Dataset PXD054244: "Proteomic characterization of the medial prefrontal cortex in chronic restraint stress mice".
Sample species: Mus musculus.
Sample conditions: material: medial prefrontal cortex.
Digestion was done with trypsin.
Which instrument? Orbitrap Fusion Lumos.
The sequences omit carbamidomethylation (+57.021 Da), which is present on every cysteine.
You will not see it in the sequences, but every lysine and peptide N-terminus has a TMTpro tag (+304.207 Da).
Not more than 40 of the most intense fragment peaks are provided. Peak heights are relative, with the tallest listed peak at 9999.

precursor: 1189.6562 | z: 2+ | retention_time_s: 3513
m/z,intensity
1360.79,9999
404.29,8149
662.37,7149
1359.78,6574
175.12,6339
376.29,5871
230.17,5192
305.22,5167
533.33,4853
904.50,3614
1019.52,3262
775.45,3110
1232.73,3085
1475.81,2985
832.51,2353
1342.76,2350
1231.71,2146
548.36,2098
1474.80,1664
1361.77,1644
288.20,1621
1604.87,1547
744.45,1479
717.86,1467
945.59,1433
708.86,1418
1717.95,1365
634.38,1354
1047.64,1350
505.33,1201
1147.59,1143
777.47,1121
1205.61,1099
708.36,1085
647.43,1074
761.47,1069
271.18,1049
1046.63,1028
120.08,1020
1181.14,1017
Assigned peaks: [(120.08, "F immonium"), (175.12, "y1+"), (271.18, "y2-NH3+"), (288.20, "y2+"), (305.22, "tag ion"), (376.29, "a1+"), (404.29, "b1+"), (505.33, "a2+"), (533.33, "b2+"), (548.36, "y4+"), (634.38, "a3+"), (647.43, "y5+"), (662.37, "b3+"), (744.45, "y6-NH3+"), (761.47, "y6+"), (775.45, "b4+"), (832.51, "y7+"), (904.50, "b5+"), (945.59, "y8+"), (1019.52, "b6+"), (1046.63, "y9+"), (1047.64, "y9+ isotope"), (1147.59, "b7+"), (1181.14, "parent-NH3++"), (1231.71, "y11+"), (1232.73, "y11+ isotope"), (1342.76, "y12-NH3+"), (1359.78, "y12+"), (1360.79, "y12+ isotope"), (1474.80, "y13+")]
Top candidate: VEELEDQGQTLANVFILR - high, 99%
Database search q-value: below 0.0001; Source protein: Ephexin-1 (Ngef, Q8CHT1); Species: Mus musculus; Precursor neutral mass: 2377.298 Da